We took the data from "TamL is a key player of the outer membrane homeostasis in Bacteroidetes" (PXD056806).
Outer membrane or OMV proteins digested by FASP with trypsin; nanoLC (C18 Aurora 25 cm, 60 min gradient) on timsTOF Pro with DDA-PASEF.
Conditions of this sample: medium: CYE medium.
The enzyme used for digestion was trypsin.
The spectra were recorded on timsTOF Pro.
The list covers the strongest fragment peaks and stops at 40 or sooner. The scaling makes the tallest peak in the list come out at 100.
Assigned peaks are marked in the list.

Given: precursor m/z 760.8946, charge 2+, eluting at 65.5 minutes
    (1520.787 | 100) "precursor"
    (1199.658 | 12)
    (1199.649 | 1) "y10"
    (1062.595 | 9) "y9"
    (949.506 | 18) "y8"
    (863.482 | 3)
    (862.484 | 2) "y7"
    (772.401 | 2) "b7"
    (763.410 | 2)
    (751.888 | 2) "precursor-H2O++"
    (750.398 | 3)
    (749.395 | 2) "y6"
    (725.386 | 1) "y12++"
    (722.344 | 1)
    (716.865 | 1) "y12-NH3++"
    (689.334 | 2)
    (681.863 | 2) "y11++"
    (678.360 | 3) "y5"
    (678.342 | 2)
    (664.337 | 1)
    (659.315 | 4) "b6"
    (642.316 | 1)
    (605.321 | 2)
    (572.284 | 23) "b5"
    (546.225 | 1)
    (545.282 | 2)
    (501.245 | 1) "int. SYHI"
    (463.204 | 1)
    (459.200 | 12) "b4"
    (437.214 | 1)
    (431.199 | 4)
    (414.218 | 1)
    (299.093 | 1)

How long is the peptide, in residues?
The peptide is 13 residues long.

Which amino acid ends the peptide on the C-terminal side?
Arginine, written R.

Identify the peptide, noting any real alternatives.
ASYHISLANEFLR, very strong, 99%

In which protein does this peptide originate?
Starch-binding associating with outer membrane (SAMN05444388_101539, A0A1M5GS20), residues 131 to 143; number of other genes with the same peptide: 1.